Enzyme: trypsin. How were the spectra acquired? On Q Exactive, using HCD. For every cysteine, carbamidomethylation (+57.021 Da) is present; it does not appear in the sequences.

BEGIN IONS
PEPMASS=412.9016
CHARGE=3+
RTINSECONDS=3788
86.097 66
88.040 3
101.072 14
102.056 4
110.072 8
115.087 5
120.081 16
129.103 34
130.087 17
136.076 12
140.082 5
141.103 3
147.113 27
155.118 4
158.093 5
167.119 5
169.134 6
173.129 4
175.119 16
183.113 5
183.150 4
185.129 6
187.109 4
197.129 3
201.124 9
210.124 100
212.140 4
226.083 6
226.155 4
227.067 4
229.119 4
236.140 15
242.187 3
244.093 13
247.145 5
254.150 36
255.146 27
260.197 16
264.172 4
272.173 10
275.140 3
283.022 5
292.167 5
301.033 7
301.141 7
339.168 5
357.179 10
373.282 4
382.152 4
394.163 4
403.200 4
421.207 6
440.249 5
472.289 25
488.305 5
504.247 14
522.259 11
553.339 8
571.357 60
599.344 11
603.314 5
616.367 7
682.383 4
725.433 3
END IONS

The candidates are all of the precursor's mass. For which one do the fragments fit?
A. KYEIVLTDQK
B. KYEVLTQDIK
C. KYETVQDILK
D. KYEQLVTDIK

C (KYETVQDILK).

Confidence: high, 99%
Explained peaks: 86.097: L/I immonium, 129.103: y1-18, 147.113: y1, 130.087: y1-17, 260.197: y2, 236.140: y4-17^2+, 101.072: Q immonium, 504.247: b4-18, 136.076: Y immonium, 599.344: y5-17, 522.259: b4, 357.179: int QDI, 616.367: y5, 421.207: b3, 488.305: y4, 603.314: b5-18, 292.167: b2, 102.056: E immonium, 403.200: b3-18, 373.282: y3, 264.172: a2, 394.163: int YET, 275.140: b2-17, 242.187: y2-18, 88.040: D immonium